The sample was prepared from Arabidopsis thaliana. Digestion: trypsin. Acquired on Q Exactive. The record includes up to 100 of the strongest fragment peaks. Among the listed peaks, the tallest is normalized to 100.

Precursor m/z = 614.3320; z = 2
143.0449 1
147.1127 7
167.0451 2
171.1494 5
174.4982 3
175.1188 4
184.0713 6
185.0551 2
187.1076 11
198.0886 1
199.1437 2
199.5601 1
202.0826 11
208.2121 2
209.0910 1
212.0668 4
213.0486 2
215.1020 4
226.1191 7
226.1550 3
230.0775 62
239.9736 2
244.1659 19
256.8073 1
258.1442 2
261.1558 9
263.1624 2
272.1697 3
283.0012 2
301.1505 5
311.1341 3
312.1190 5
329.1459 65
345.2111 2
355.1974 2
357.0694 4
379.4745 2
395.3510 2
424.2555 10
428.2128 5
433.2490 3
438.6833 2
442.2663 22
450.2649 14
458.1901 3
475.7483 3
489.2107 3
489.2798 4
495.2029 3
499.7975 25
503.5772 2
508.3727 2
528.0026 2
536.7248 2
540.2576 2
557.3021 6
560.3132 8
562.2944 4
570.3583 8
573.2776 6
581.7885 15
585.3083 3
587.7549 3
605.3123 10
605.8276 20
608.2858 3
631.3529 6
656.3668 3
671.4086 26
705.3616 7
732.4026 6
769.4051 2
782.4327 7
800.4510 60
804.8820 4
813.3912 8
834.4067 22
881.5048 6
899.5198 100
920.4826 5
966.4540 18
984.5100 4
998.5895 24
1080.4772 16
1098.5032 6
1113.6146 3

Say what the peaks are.
y1	147.11
internal VV-CO	171.15
internal DV-CO	187.11
internal VV	199.14
a2	202.08
b2-H2O	212.07
b2-NH3	213.05
internal DV	215.10
y2-H2O	226.16
b2	230.08
y2	244.17
a3	301.15
b3-H2O	311.13
b3-NH3	312.12
b3	329.15
y3	345.21
y4-H2O	424.26
b4	428.21
y4	442.27
y8 2+	450.26
y9 2+	499.80
y5	570.36
y6	671.41
y7	800.45
y8-H2O	881.50
y8	899.52
y9	998.59
y10	1113.61

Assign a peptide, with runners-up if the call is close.
NDVVETKPTPK
How sure: secure

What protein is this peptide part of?
KRR1 family protein (At3g24080, F4J5D3), residues 580 to 590 (not unique: other genes encoding it, 4).

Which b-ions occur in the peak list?
b2, b3 and b4.